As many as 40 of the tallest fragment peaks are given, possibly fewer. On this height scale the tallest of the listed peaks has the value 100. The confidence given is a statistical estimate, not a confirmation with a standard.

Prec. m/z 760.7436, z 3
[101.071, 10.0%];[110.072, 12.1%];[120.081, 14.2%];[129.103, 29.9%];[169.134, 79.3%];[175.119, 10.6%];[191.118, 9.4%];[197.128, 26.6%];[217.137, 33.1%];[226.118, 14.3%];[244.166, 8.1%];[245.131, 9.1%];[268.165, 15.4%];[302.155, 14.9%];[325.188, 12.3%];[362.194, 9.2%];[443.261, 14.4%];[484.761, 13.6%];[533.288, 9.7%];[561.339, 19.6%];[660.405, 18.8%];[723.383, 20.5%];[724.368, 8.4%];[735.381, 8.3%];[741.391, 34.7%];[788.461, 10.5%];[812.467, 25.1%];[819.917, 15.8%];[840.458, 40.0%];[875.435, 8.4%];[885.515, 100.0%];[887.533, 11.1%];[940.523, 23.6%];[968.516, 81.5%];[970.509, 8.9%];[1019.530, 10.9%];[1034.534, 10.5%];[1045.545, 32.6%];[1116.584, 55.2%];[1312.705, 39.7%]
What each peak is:
y8 885.515
b9 968.516
a2 169.134
y10 1116.584
b8 840.458
y12 1312.705
b7 741.391
y9 1045.545
b2 197.128
a8 812.467
a9 940.523
b7-H2O 723.383
y5 561.339
y6 660.405
int PVA 268.165
y8 2+ 443.261
int QP 226.118
b9 2+ 484.761
int VQP 325.188
y1 175.119
y7 788.461
imm(Q) 101.071
b10 2+ 533.288
b7-H2O 2+ 362.194
b7-NH3 724.368
Top candidate: PVRTEASVQPVAC[+57.0215]PQVSVISR
Estimated probability: 99%
Mods: carbamidomethylation on C13
Error: +1.5 ppm
Observed mass: 2279.209 Da
Order not shown by the fragments: P1-V2, R3-S7, S17-S20

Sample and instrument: Sample details: run type: standard. MS2 fragmentation method: HCD. The sample consists of synthetic peptides.